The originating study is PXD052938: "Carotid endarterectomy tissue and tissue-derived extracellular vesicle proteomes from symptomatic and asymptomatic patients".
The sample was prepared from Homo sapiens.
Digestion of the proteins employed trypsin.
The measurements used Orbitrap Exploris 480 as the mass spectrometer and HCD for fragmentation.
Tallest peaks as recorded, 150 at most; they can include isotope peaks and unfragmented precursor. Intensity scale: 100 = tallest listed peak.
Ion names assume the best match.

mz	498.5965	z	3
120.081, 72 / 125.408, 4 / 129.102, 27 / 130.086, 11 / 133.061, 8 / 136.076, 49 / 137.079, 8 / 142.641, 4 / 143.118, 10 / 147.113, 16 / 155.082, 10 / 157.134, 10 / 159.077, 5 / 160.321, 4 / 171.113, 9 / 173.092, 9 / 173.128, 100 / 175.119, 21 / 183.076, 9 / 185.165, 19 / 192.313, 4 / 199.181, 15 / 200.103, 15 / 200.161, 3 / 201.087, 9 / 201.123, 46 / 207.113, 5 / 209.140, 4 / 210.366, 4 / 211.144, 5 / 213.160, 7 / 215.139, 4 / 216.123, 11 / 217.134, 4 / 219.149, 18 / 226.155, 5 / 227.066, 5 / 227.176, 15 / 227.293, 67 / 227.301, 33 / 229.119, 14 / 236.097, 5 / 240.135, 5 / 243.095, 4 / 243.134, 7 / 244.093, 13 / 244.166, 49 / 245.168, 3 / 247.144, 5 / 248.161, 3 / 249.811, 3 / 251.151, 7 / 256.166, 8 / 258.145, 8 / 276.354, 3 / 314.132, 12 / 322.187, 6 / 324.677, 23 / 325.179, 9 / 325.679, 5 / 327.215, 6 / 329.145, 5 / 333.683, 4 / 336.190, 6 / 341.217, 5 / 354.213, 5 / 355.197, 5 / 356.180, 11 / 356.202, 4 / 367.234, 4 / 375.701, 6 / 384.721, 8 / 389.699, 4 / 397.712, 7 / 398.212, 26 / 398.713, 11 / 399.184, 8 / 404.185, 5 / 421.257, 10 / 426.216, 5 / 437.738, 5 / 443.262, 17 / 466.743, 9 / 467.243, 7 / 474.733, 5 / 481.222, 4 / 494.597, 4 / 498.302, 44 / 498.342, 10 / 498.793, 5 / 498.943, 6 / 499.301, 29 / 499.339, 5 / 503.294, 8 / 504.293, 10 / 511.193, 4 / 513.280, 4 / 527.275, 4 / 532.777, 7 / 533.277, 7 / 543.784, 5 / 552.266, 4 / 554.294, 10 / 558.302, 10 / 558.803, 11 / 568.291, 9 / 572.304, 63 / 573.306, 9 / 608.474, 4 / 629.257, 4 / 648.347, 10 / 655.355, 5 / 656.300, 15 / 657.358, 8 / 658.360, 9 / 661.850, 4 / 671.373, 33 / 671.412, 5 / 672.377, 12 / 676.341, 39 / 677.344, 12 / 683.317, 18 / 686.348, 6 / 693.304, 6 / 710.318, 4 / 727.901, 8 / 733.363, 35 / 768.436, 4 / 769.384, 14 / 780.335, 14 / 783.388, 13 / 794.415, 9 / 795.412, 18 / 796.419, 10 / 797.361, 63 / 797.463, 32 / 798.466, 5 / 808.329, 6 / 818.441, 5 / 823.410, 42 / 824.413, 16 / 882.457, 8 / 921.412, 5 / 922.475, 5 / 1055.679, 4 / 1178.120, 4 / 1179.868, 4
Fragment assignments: 120.081 -> Imm-F; 572.304 -> y5+; 136.076 -> Imm-Y; 244.166 -> y2+; 823.410 -> b7+; 676.341 -> b6+; 671.373 -> y6+; 129.102 -> y1-H2O+; 795.412 -> a7+; 443.262 -> y4+; 147.113 -> y1+; 824.413 -> b7+ M+1; 677.344 -> b6+ M+1; 672.377 -> y6+ M+1; 130.086 -> y1-NH3+; 143.118 -> a2+; 554.294 -> y5-H2O+; 648.347 -> a6+; 796.419 -> a7+ M+1; 573.306 -> y5+ M+1; 171.113 -> b2+; 137.079 -> Imm-Y M+1; 327.215 -> b3+; 336.190 -> y6++; 354.213 -> y3-H2O+; 922.475 -> b8+; 329.145 -> internal EAQ; 226.155 -> y2-H2O+; 355.197 -> y3-NH3+; 818.441 -> y7+; 513.280 -> b5+; 245.168 -> y2+ M+1
Peptide candidates: {"GLRQ(deam)GYFVEAQPK": "probable, 95%"}
PTMs: deamidation on Q4
Calculated monoisotopic mass: 1492.7674 Da
Bond coverage: 9 of 12
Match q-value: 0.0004
Protein: Serum amyloid P-component (APCS, P02743)
Residues: 137-149
Protein's organism: Homo sapiens
Precursor neutral mass: 1492.768 Da